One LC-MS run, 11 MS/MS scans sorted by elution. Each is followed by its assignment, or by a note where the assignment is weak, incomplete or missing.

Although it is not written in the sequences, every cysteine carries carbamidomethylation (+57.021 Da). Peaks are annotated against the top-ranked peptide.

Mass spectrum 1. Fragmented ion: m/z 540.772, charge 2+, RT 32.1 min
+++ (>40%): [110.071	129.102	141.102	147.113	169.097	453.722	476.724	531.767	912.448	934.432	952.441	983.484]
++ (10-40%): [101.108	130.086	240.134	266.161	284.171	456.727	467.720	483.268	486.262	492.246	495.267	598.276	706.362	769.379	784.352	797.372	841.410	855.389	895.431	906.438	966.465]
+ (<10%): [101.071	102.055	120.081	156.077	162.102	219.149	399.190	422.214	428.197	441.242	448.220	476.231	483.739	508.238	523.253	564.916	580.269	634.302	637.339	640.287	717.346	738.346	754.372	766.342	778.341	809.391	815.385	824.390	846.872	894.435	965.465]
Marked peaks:
| m/z | ion |
|---|---|
| 147.113 | y1 |
| 284.171 | y2 |
| 598.276 | y5 |
| 754.372 | y6 |
| 841.410 | y7 |
| 912.448 | y8 |
| 456.727 | y8++ |
| 983.484 | y9 |
| 492.246 | y9++ |
| 169.097 | b2 |
| 240.134 | b3 |
| 483.268 | b5 |
| 637.339 | b7 |
| 797.372 | b8 |
| 399.190 | b8++ |
| 934.432 | b9 |
| 467.720 | b9++ |
| 129.102 | y1-H2O |
| 130.086 | y1-NH3 |
| 266.161 | y2-H2O |
| 824.390 | y7-NH3 |
| 894.435 | y8-H2O |
| 965.465 | y9-H2O |
| 966.465 | y9-NH3 |
| 141.102 | a2 |
| 769.379 | a8 |
| 906.438 | a9 |
| 531.767 | precursor-H2O++ |
| 101.108 | Imm-K |
| 110.071 | Imm-H |
| 895.431 | y8-H2O M+1 |
Hits: {"PAASRPGCHK": "99%"}
PTMs: only the fixed ones
Bonds covered: 8 of 9
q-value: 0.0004
Measured neutral mass: 1079.529 Da
Termini: one end was not made by the enzyme
Order not fixed by the main ion series: P6-G7

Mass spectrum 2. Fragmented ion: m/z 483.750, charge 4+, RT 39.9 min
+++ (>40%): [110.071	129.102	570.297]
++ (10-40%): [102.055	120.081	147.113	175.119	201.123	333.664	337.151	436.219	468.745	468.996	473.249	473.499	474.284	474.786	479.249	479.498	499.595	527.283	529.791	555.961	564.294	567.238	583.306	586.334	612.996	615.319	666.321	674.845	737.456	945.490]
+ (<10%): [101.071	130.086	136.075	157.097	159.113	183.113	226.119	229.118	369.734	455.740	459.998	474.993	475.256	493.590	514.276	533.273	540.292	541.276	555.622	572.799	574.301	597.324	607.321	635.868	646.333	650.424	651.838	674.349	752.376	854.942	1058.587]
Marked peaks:
| m/z | ion |
|---|---|
| 175.119 | y1 |
| 514.276 | y4 |
| 615.319 | y5 |
| 752.376 | y6 |
| 583.306 | y10++ |
| 651.838 | y11++ |
| 499.595 | y13+++ |
| 574.301 | y10-H2O++ |
| 101.071 | Imm-Q |
| 110.071 | Imm-H |
Hits: {"MTTVPPHSVQVHTTTHR isolated at M+3": "90%"}
PTMs: none
Bonds covered: 7 of 16
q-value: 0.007
Measured neutral mass: 1930.971 Da (M+3 peak)
Order not fixed by the main ion series: M1-V4, S8-V11, T14-H16

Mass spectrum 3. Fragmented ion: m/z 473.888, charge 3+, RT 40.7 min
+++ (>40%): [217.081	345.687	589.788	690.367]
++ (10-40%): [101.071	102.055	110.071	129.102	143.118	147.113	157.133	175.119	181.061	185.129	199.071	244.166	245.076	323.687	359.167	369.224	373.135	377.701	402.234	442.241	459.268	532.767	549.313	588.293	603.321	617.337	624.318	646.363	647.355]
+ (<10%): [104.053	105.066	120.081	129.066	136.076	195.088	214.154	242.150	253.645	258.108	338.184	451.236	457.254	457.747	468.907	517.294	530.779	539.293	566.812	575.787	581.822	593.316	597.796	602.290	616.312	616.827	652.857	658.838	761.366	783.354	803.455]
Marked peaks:
| m/z | ion |
|---|---|
| 175.119 | y1 |
| 369.224 | y3 |
| 253.645 | y4++ |
| 593.316 | y5 |
| 690.367 | y6 |
| 345.687 | y6++ |
| 803.455 | y7 |
| 402.234 | y7++ |
| 530.779 | y9++ |
| 588.293 | y10++ |
| 245.076 | b2 |
| 457.254 | y8-H2O++ |
| 457.747 | y8-NH3++ |
| 217.081 | a2 |
| 373.135 | int(DEQ) |
| 101.071 | Imm-Q |
| 102.055 | Imm-E |
| 110.071 | Imm-H |
Hits: {"DEDEQIPSHPPR": "99%"}
PTMs: none
Bonds covered: 8 of 11
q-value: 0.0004
Measured neutral mass: 1418.642 Da
Termini: one end was not made by the enzyme
Order not fixed by the main ion series: D1-E2, E4-Q5

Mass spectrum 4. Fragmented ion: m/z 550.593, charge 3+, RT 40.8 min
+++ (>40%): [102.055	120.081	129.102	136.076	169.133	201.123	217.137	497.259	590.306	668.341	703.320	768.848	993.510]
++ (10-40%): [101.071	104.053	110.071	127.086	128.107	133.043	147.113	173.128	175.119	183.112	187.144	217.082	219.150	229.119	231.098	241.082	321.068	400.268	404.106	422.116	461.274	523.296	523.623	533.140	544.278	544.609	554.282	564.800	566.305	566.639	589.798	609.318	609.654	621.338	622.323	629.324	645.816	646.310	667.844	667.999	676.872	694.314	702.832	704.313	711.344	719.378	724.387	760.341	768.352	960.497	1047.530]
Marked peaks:
| m/z | ion |
|---|---|
| 147.113 | y1 |
| 461.274 | y4 |
| 590.306 | y5 |
| 960.497 | y8 |
| 1047.530 | y9 |
| 645.816 | y11++ |
| 703.320 | y12++ |
| 768.848 | y13++ |
| 129.102 | y1-H2O |
| 694.314 | y12-H2O++ |
| 760.341 | y13-NH3++ |
| 217.137 | a2 |
| 101.071 | Imm-Q |
| 102.055 | Imm-E |
| 104.053 | Imm-M |
Hits: {"IMDN(+0.98)QSEQLEGKEK": "75%", "IMDNQ(+0.98)SEQLEGKEK": "20%"}
The fragments leave the site open.
Measured neutral mass: 1648.757 Da

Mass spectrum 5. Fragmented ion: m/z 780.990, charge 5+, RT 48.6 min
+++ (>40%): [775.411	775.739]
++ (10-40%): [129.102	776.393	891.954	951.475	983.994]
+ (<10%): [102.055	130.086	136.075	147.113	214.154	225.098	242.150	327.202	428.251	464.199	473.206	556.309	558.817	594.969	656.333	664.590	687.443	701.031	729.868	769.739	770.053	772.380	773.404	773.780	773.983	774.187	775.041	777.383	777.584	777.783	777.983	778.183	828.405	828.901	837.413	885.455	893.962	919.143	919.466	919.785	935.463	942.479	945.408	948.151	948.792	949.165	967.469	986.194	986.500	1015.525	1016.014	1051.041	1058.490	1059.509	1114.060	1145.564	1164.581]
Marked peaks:
| m/z | ion |
|---|---|
| 147.113 | y1 |
| 729.868 | y13++ |
| 891.954 | y16++ |
| 594.969 | y16+++ |
| 935.463 | y17++ |
| 983.994 | y18++ |
| 656.333 | y18+++ |
| 1114.060 | y20++ |
| 1164.581 | y21++ |
| 885.455 | y24+++ |
| 919.143 | y25+++ |
| 948.151 | y26+++ |
| 225.098 | b2 |
| 945.408 | b8 |
| 473.206 | b8++ |
| 1058.490 | b9 |
| 837.413 | b15++ |
| 967.469 | b17++ |
| 1059.509 | b19++ |
| 129.102 | y1-H2O |
| 130.086 | y1-NH3 |
| 464.199 | b8-H2O++ |
| 828.405 | b15-H2O++ |
| 828.901 | b15-NH3++ |
| 777.383 | precursor-NH3^5 |
| 327.202 | int(PTK) |
| 428.251 | int(TPTK) |
| 102.055 | Imm-E |
| 136.075 | Imm-Y |
| 777.584 | precursor-NH3^5 M+1 |
| 777.783 | precursor-NH3^5 M+2 |
| 777.983 | precursor-NH3^5 M+3 |
Hits: {"SHNQFTTELSTPTKTPYPSPNIHGHHLQQQSSATK isolated at M+1": "90%"}
PTMs: none
Bonds covered: 12 of 34
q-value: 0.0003
Measured neutral mass: 3899.914 Da (M+1 peak)
Order not fixed by the main ion series: S1-H2, N3-E8, P12-K14, P16-Y17, P20-I22, H23-T34

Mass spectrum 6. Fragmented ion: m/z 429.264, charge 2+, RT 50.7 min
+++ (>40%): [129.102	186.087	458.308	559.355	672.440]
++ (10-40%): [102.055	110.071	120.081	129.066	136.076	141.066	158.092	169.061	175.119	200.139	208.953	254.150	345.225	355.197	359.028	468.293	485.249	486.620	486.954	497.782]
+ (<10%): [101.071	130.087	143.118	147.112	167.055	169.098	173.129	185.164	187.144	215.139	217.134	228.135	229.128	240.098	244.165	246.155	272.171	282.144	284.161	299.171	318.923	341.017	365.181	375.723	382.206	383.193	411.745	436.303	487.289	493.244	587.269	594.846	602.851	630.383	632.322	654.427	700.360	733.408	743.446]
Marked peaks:
| m/z | ion |
|---|---|
| 175.119 | y1 |
| 246.155 | y2 |
| 345.225 | y3 |
| 458.308 | y4 |
| 559.355 | y5 |
| 672.440 | y6 |
| 186.087 | b2 |
| 299.171 | b3 |
| 229.128 | y2-NH3 |
| 654.427 | y6-H2O |
| 169.061 | b2-NH3 |
| 282.144 | b3-NH3 |
| 382.206 | b4-H2O |
| 383.193 | b4-NH3 |
| 158.092 | a2 |
| 187.144 | int(LT-CO) |
| 200.139 | int(NL-CO) |
| 215.139 | int(LT) |
| 228.135 | int(NL) |
Hits: {"ANLTLVAR": "99%"}
PTMs: none
Bonds covered: 6 of 7
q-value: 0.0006
Measured neutral mass: 856.513 Da
Order not fixed by the main ion series: A1-N2

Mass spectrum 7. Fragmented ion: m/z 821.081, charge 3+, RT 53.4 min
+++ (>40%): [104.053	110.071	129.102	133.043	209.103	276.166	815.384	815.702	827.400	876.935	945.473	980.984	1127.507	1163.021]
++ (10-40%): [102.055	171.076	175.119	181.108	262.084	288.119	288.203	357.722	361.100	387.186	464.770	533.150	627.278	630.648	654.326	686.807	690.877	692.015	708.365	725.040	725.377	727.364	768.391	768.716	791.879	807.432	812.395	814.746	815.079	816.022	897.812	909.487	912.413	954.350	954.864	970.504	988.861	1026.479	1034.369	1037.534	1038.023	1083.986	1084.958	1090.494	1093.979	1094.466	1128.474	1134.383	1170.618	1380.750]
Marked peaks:
| m/z | ion |
|---|---|
| 175.119 | y1 |
| 357.722 | y7++ |
| 464.770 | y9++ |
| 727.364 | y14++ |
| 791.879 | y15++ |
| 827.400 | y16++ |
| 876.935 | y17++ |
| 945.473 | y18++ |
| 980.984 | y19++ |
| 1037.534 | y20++ |
| 725.040 | y21+++ |
| 288.119 | b3 |
| 387.186 | b4 |
| 708.365 | b7 |
| 807.432 | b8 |
| 814.746 | precursor-H2O+++ |
| 815.079 | precursor-NH3+++ |
| 102.055 | Imm-E |
| 110.071 | Imm-H |
| 725.377 | y21+++ M+1 |
Hits: {"TGEVIAHVAEGHSEDVDRAVAAAR isolated at M+1": "90%"}
PTMs: none
Bonds covered: 11 of 23
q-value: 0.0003
Measured neutral mass: 2460.221 Da (M+1 peak)
Order not fixed by the main ion series: T1-E3, G11-D15, V16-D17, R18-A23

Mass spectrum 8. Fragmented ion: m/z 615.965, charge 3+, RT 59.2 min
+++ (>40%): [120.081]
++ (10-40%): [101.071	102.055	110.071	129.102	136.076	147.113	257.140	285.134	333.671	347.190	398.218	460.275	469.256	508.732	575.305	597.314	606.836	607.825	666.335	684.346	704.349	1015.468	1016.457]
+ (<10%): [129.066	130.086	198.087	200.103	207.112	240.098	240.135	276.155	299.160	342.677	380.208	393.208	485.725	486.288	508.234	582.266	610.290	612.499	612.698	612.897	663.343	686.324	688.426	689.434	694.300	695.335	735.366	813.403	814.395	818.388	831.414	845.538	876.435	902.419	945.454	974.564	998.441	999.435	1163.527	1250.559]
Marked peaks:
| m/z | ion |
|---|---|
| 147.113 | y1 |
| 276.155 | y2 |
| 347.190 | y3 |
| 460.275 | y4 |
| 575.305 | y5 |
| 704.349 | y6 |
| 818.388 | y7 |
| 1015.468 | y9 |
| 508.234 | y9++ |
| 285.134 | b2 |
| 398.218 | b3 |
| 469.256 | b4 |
| 597.314 | b5 |
| 299.160 | b5++ |
| 684.346 | b6 |
| 342.677 | b6++ |
| 831.414 | b7 |
| 945.454 | b8 |
| 129.102 | y1-H2O |
| 130.086 | y1-NH3 |
| 998.441 | y9-NH3 |
| 380.208 | b3-H2O |
| 666.335 | b6-H2O |
| 333.671 | b6-H2O++ |
| 813.403 | b7-H2O |
| 814.395 | b7-NH3 |
| 257.140 | a2 |
| 610.290 | precursor-NH3+++ |
| 198.087 | int(NT(-18.01)) |
| 200.103 | int(AQ) |
| 101.071 | Imm-Q |
| 102.055 | Imm-E |
| 110.071 | Imm-H |
| 120.081 | Imm-F |
Hits: {"HFLAQSFNT(-18.01)NEDIAEK": "90%"}
PTMs: dehydration on T9
Bonds covered: 14 of 15
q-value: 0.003
Measured neutral mass: 1844.873 Da
Order not fixed by the main ion series: H1-F2

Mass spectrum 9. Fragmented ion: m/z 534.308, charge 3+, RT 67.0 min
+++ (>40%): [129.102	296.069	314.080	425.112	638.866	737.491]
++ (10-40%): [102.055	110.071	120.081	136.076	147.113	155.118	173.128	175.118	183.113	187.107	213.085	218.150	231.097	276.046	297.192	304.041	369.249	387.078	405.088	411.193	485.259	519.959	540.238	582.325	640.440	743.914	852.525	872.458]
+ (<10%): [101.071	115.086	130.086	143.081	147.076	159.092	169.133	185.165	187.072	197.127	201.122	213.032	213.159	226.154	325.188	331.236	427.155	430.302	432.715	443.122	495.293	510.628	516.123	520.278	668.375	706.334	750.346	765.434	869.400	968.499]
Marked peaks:
| m/z | ion |
|---|---|
| 147.113 | y1 |
| 218.150 | y2 |
| 331.236 | y3 |
| 430.302 | y4 |
| 640.440 | y6 |
| 737.491 | y7 |
| 369.249 | y7++ |
| 852.525 | y8 |
| 495.293 | y9++ |
| 582.325 | y11++ |
| 638.866 | y12++ |
| 765.434 | y15++ |
| 510.628 | y15+++ |
| 143.081 | b2 |
| 325.188 | b4 |
| 432.715 | b9++ |
| 129.102 | y1-H2O |
| 130.086 | y1-NH3 |
| 201.122 | y2-NH3 |
| 115.086 | a2 |
| 297.192 | a4 |
| 427.155 | int(SSHD) |
| 110.071 | Imm-H |
Hits: {"AAS(-18.01)ILSSHDPPIVLAK": "85%"}
PTMs: dehydration on S3
Bonds covered: 12 of 15
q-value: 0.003
Measured neutral mass: 1599.902 Da
Order not fixed by the main ion series: S3-I4, P11-I12

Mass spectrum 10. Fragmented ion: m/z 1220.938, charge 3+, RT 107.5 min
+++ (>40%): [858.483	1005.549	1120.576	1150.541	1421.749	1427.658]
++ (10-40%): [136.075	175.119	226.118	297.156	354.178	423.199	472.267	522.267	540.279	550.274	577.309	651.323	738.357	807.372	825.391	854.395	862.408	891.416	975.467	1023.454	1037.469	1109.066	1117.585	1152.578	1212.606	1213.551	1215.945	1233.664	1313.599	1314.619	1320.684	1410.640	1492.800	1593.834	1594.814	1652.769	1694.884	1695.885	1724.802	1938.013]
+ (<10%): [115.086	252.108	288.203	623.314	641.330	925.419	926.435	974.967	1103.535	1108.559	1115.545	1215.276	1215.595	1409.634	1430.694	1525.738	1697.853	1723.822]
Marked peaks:
| m/z | ion |
|---|---|
| 175.119 | y1 |
| 288.203 | y2 |
| 577.309 | y4 |
| 858.483 | y7 |
| 1005.549 | y8 |
| 1120.576 | y9 |
| 1233.664 | y10 |
| 1320.684 | y11 |
| 1421.749 | y12 |
| 1492.800 | y13 |
| 1593.834 | y14 |
| 1694.884 | y15 |
| 1938.013 | y18 |
| 1117.585 | y21++ |
| 252.108 | b2 |
| 550.274 | b5 |
| 651.323 | b6 |
| 738.357 | b7 |
| 825.391 | b8 |
| 1037.469 | b10 |
| 1150.541 | b11 |
| 1313.599 | b12 |
| 1427.658 | b13 |
| 1652.769 | b15 |
| 1723.822 | b16 |
| 862.408 | b16++ |
| 472.267 | y3-H2O |
| 1103.535 | y9-NH3 |
| 1108.559 | y21-H2O++ |
| 1109.066 | y21-NH3++ |
| 807.372 | b8-H2O |
| 1409.634 | b13-H2O |
| 1410.640 | b13-NH3 |
| 925.419 | b18-H2O++ |
| 974.967 | b19-H2O++ |
| 975.467 | b19-NH3++ |
| 1215.276 | precursor-NH3+++ |
| 226.118 | int(PQ) |
| 297.156 | int(PQA) |
| 354.178 | int(PQAG) |
| 540.279 | int(PQAGSV) |
| 136.075 | Imm-Y |
| 1695.885 | y15 M+1 |
Hits: {"HNIGQTSSPDIYNPQAGSVTTATSLDFPALSW(+15.99)LR": "75%"}
Measured neutral mass: 3659.792 Da

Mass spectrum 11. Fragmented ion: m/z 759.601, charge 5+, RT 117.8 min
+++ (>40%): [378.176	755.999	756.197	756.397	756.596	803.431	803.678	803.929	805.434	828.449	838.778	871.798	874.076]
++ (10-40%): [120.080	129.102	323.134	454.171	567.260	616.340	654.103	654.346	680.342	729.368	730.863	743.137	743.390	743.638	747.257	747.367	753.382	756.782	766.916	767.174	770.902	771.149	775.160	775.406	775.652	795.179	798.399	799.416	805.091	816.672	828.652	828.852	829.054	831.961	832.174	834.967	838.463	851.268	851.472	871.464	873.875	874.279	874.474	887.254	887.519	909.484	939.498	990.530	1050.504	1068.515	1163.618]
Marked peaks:
| m/z | ion |
|---|---|
| 616.340 | y6 |
| 729.368 | y14++ |
| 1163.618 | y22++ |
| 805.091 | y23+++ |
| 838.778 | y24+++ |
| 871.798 | y25+++ |
| 909.484 | y26+++ |
| 990.530 | y29+++ |
| 1068.515 | b10 |
| 323.134 | b3-NH3 |
| 454.171 | b4-NH3 |
| 567.260 | b5-NH3 |
| 680.342 | b6-NH3 |
| 1050.504 | b10-H2O |
| 755.999 | precursor-H2O^5 |
| 756.197 | precursor-NH3^5 |
| 756.397 | precursor-NH3^5 M+1 |
| 756.596 | precursor-NH3^5 M+2 |
Hits: {"QPNMILQGDAIVTSSGKLQLNKVDEN(+0.98)GTPKPSSLGR": "45%"}
Measured neutral mass: 3792.969 Da

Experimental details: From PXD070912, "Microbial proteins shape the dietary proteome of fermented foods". Sample details: material: tempeh; extract: SDS lysate, S-Trap tryptic peptides. Peptides were generated by digestion with trypsin. Fragmentation: HCD; instrument: Orbitrap Exploris 480.